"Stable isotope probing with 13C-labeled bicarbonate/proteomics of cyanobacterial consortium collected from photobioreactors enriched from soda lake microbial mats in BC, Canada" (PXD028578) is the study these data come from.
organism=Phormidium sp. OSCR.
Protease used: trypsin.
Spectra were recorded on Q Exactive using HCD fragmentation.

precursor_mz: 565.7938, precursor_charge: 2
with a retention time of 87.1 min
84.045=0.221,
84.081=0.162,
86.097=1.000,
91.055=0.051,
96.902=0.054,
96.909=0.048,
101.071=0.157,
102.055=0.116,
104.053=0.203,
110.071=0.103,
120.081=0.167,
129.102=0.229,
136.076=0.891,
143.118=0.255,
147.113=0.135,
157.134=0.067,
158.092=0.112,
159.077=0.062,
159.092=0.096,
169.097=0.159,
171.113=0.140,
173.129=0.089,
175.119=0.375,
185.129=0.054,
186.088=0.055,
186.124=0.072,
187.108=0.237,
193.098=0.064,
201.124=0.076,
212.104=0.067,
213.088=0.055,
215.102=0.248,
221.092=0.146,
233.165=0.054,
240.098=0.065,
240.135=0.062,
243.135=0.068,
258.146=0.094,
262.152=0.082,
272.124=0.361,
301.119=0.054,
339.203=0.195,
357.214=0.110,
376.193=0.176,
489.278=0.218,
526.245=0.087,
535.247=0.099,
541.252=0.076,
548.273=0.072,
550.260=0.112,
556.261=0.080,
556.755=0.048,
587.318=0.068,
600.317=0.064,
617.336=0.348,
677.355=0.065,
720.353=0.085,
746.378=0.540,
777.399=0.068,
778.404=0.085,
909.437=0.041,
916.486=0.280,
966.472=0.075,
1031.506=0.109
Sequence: VDGLEQLNSR (0.99)
Mods: none | Monoisotopic mass: 1129.5728 Da | Precursor mass error: +0.3 ppm | Share of listed intensity explained: 51% | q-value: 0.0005 | Measured neutral mass: 1129.573 Da | Cleavage: one end was not made by the enzyme | Stretches of unproven order: none
Peak labels:
84.045=0.221 <imm E-18>,
84.081=0.162 <none>,
86.097=1.000 <imm L/I>,
91.055=0.051 <none>,
96.902=0.054 <none>,
96.909=0.048 <none>,
101.071=0.157 <imm Q>,
102.055=0.116 <imm E>,
104.053=0.203 <none>,
110.071=0.103 <none>,
120.081=0.167 <none>,
129.102=0.229 <none>,
136.076=0.891 <none>,
143.118=0.255 <int GL-28>,
147.113=0.135 <none>,
157.134=0.067 <none>,
158.092=0.112 <y1-17>,
159.077=0.062 <none>,
159.092=0.096 <none>,
169.097=0.159 <none>,
171.113=0.140 <int GL>,
173.129=0.089 <none>,
175.119=0.375 <y1>,
185.129=0.054 <none>,
186.088=0.055 <none>,
186.124=0.072 <none>,
187.108=0.237 <a2>,
193.098=0.064 <none>,
201.124=0.076 <none>,
212.104=0.067 <none>,
213.088=0.055 <none>,
215.102=0.248 <b2>,
221.092=0.146 <none>,
233.165=0.054 <none>,
240.098=0.065 <none>,
240.135=0.062 <none>,
243.135=0.068 <int LE>,
258.146=0.094 <none>,
262.152=0.082 <y2>,
272.124=0.361 <b3>,
301.119=0.054 <none>,
339.203=0.195 <none>,
357.214=0.110 <none>,
376.193=0.176 <y3>,
489.278=0.218 <y4>,
526.245=0.087 <none>,
535.247=0.099 <none>,
541.252=0.076 <none>,
548.273=0.072 <none>,
550.260=0.112 <none>,
556.261=0.080 <none>,
556.755=0.048 <none>,
587.318=0.068 <none>,
600.317=0.064 <none>,
617.336=0.348 <y5>,
677.355=0.065 <none>,
720.353=0.085 <none>,
746.378=0.540 <y6>,
777.399=0.068 <none>,
778.404=0.085 <none>,
909.437=0.041 <none>,
916.486=0.280 <y8>,
966.472=0.075 <none>,
1031.506=0.109 <y9>